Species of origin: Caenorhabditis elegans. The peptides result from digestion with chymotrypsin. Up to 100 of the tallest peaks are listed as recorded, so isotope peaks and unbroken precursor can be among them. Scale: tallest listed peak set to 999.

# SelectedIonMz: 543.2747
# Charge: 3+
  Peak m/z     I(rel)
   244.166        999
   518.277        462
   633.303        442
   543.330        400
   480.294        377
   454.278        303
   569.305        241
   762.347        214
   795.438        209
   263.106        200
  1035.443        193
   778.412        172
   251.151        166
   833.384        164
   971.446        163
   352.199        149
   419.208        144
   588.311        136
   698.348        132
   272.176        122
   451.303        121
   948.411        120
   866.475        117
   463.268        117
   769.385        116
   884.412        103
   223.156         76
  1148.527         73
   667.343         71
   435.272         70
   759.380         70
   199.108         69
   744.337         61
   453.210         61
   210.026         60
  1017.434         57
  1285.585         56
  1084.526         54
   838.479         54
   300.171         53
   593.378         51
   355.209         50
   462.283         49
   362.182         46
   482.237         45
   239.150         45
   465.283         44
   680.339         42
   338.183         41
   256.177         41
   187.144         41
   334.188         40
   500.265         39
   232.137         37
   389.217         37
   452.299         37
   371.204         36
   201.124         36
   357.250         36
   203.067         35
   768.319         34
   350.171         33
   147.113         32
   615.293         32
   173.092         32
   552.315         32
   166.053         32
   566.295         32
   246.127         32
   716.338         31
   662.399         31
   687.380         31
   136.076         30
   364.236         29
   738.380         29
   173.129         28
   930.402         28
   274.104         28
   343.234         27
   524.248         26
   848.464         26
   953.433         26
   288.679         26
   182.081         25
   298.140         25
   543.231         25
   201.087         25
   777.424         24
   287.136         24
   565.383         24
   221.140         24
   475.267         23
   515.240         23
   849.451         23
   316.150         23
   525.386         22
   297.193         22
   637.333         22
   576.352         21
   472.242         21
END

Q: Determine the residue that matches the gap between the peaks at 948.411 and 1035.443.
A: Here the gap is 87.032, a match for serine (S) with its residue mass of 87.032.

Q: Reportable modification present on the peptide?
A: Yes, modified as follows: oxidation on M14.

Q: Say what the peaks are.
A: 166.053 (y1 +M(+15.99)) | 263.106 (y2 +P) | 419.208 (y3 +R) | 518.277 (y4 +V) | 633.303 (y5 +D) | 762.347 (y6 +E) | 833.384 (y7 +A) | 948.411 (y8 +D) | 1035.443 (y9 +S) | 1148.527 (y10 +L) | 1285.585 (y11 +H) | 343.234 (b3 +KTI) | 480.294 (b4 +H) | 593.378 (b5 +L) | 297.193 (b5^2+) | 795.438 (b7 +SD) | 866.475 (b8 +A) | 199.108 (y2-CH4SO) | 355.209 (y3-CH4SO) | 454.278 (y4-CH4SO) | 500.265 (y4-H2O) | 569.305 (y5-CH4SO) | 615.293 (y5-H2O) | 698.348 (y6-CH4SO) | 744.337 (y6-H2O) | 769.385 (y7-CH4SO) | 884.412 (y8-CH4SO) | 930.402 (y8-H2O) | 971.446 (y9-CH4SO) | 1017.434 (y9-H2O) | 1084.526 (y10-CH4SO) | 462.283 (b4-H2O) | 463.268 (b4-NH3) | 232.137 (b4-NH3^2+) | 576.352 (b5-NH3) | 288.679 (b5-NH3^2+) | 662.399 (b6-H2O) | 777.424 (b7-H2O) | 778.412 (b7-NH3) | 389.217 (b7-H2O^2+) | 848.464 (b8-H2O) | 849.451 (b8-NH3) | 452.299 (a4) | 565.383 (a5) | 838.479 (a8) | 173.092 (internal AE-CO) | 173.129 (internal LS-CO) | 201.087 (internal AE) | 201.124 (internal LS) | 203.067 (internal SD) | 223.156 (internal IH-CO) | 251.151 (internal IH) | 256.177 (internal VR) | 274.104 (internal SDA) | 298.140 (internal LSD-H2O) | 316.150 (internal LSD) | 334.188 (internal TIH-H2O) | 338.183 (internal HLS) | 352.199 (internal TIH) | 364.236 (internal IHL) | 371.204 (internal DVR) | 453.210 (internal HLSD) | 465.283 (internal TIHL)

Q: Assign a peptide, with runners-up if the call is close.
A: KTIHLSDAEDVRPM(+15.99)
P(correct): 99%

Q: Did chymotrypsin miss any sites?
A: Cleavage was missed after L5, for a total of 1.